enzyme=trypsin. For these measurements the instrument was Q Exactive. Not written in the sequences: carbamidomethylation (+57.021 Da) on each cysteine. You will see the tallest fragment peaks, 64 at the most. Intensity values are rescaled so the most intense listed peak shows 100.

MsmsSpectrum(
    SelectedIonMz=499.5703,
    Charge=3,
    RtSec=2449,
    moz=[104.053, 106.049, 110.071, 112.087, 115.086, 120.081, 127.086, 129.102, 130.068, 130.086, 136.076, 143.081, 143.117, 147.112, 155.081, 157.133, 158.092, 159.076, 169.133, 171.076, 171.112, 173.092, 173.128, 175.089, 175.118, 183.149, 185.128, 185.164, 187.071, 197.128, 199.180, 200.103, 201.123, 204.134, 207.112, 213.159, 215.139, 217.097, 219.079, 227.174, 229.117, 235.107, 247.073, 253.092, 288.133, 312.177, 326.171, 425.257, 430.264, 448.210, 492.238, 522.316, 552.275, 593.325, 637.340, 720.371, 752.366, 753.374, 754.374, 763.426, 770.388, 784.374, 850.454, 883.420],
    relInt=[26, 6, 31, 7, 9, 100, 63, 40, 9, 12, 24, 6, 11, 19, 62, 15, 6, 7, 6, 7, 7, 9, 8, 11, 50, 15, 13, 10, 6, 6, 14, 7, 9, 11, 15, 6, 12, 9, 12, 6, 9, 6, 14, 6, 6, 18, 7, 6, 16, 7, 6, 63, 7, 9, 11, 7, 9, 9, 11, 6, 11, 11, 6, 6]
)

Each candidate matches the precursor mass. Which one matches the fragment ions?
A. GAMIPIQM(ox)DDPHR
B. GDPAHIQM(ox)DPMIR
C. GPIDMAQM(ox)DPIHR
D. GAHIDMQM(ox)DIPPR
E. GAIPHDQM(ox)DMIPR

Best fit: C
Count of matched b and y ions: 2 for A, 1 for B, 8 for C, 1 for D and 1 for E.

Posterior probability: 99%
Assignments: 104.053 immonium M | 110.071 immonium H | 112.087 immonium R-NH3 | 127.086 a2+ | 155.081 b2+ | 158.092 y1-NH3+ | 175.118 y1+ | 312.177 y2+ | 326.171 internal-PID | 425.257 y3+ | 448.210 y7-NH3++ | 492.238 y8++ | 522.316 y4+ | 637.340 y5+ | 784.374 y6+